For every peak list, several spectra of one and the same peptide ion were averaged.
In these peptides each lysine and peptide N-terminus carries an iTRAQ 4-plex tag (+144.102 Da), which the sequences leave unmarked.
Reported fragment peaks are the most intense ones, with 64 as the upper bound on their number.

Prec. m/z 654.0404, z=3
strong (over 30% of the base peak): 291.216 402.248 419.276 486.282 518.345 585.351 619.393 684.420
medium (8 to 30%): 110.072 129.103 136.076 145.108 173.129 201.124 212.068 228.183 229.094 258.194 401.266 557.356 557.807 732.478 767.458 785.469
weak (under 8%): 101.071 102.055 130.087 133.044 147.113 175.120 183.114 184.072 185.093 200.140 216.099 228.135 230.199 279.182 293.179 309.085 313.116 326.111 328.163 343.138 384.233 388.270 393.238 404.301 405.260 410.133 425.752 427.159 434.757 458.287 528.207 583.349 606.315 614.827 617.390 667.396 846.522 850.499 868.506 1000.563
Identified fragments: y1 = 291.216 | y2 = 419.276 | y3 = 518.345 | y4 = 619.393 | y5 = 732.478 | y6 = 846.522 | b1 = 258.194 | b3 = 486.282 | b4 = 585.351 | b5 = 684.420 | b6 = 785.469 | b8 = 1000.563 | y2-H2O = 401.266 | y2-NH3 = 402.248 | b5-NH3 = 667.396 | b6-H2O = 767.458 | b7-H2O = 868.506 | a1 = 230.199 | a3 = 458.287 | a4 = 557.356 | int VT-CO = 173.129 | int VT-H2O = 183.114 | int NI-CO = 200.140 | int VT = 201.124 | int TN = 216.099 | int NI = 228.135 | int NN = 229.094 | int NNV = 328.163 | int NNN = 343.138 | Imm-Q = 101.071 | intact tag = 145.108
Top candidate: INNVVTTNNNITVQK
Estimated confidence: 99%
PTMs: only the fixed ones; Theoretical neutral mass: 1959.0993 Da; Explained intensity: 77%; Backbone bonds with an ion: 12 of 14

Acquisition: Origin (species): Plasmodium falciparum. The data were collected using HCD fragmentation.